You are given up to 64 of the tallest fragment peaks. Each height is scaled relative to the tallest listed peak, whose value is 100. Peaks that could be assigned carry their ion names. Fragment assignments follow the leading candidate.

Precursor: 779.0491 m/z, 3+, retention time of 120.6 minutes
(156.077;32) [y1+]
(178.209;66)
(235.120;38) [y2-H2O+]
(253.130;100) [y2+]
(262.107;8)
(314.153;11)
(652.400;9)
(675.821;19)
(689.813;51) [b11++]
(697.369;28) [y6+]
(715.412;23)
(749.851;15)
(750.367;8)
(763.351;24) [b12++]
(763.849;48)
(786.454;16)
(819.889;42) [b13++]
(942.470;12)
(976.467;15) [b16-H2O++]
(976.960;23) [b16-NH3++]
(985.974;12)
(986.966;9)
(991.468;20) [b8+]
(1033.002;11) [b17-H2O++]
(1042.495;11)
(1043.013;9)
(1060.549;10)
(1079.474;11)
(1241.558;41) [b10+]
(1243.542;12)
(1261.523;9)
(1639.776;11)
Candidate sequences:
* FFAREPQDSYHFLPFSLPH [0.90]
Modifications: none; Error: +1.4 ppm; Backbone bonds with an ion: 7 of 18; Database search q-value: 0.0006; From protein: Clusterin (CLU, A0A5F7ZJ02)

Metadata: Sample species: Macaca mulatta. Sample conditions: material: depleted plasma; health: cortical injury of primary motor cortex; time: 14 days after injury (before second infusion). Proteins were subjected to digestion with trypsin. Data were collected with HCD fragmentation on Orbitrap Fusion Lumos.